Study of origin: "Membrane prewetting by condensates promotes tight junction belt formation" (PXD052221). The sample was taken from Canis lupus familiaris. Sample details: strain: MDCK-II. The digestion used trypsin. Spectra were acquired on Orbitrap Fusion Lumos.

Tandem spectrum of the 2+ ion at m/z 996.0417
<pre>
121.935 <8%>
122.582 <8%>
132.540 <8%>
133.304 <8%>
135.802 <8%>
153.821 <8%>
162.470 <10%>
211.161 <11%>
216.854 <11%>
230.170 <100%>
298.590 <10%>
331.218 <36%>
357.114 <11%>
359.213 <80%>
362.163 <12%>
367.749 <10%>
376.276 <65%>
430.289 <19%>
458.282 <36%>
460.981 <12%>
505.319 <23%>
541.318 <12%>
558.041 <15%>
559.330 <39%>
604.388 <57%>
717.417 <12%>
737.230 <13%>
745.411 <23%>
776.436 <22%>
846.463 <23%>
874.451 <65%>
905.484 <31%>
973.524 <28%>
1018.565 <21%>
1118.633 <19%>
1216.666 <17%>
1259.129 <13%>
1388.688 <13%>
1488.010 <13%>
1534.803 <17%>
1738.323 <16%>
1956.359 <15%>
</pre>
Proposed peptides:
1) [TMT6plex]-EVTWEVLEGDVEK[TMT6plex], 99%
PTMs: a TMT 6/10/11-plex tag on the N-terminus and a TMT 6/10/11-plex tag on K13 | Elemental formula: C84[13C]8H145N17[15N]2O29 | Calculated mass: 1990.0665 Da | Mass error: +1.2 ppm | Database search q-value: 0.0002 | Precursor neutral mass: 1990.069 Da
Peak annotations: 376.276 [y1+] | 505.319 [y2+] | 604.388 [y3+] | 776.436 [y5+] | 905.484 [y6+] | 1018.565 [y7+] | 359.213 [b1+] | 458.282 [b2+] | 559.330 [b3+] | 745.411 [b4+] | 874.451 [b5+] | 973.524 [b6+] | 541.318 [b3-H2O+] | 331.218 [a1+] | 430.289 [a2+] | 717.417 [a4+] | 230.170 [whole tag]